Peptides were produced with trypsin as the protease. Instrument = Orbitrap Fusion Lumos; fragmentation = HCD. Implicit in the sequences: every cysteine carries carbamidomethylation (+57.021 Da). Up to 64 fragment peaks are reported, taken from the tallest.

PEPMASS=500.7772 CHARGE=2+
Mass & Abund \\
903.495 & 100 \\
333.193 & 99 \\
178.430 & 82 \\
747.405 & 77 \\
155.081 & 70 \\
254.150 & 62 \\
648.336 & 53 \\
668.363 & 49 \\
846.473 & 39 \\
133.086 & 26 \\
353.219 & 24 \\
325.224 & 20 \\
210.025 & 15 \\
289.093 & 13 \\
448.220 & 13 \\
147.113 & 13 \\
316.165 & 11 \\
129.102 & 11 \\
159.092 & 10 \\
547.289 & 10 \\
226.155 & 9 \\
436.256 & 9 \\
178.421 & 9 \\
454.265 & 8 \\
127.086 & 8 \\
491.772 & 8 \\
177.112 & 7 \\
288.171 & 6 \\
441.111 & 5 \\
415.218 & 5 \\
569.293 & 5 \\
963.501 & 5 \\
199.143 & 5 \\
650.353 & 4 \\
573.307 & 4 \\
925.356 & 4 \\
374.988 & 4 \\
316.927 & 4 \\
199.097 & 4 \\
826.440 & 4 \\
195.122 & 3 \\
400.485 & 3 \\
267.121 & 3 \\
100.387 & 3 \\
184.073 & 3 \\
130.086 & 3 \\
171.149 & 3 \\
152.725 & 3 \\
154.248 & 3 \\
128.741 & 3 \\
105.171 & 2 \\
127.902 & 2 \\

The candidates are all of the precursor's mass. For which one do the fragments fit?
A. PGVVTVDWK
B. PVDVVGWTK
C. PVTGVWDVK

A

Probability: 99%
Peak labels:
| m/z | ion |
|---|---|
| 127.09 | a2 |
| 129.10 | y1-H2O |
| 130.09 | y1-NH3 |
| 147.11 | y1 |
| 155.08 | b2 |
| 159.09 | imm(W) |
| 171.15 | internal VV-CO |
| 199.14 | internal VV |
| 226.16 | a3 |
| 254.15 | b3 |
| 316.17 | y2-NH3 |
| 325.22 | a4 |
| 333.19 | y2 |
| 353.22 | b4 |
| 415.22 | internal VTVD |
| 436.26 | b5-H2O |
| 448.22 | y3 |
| 454.27 | b5 |
| 491.77 | parent-H2O 2+ |
| 547.29 | y4 |
| 648.34 | y5 |
| 650.35 | b7-H2O |
| 668.36 | b7 |
| 747.41 | y6 |
| 846.47 | y7 |
| 903.50 | y8 |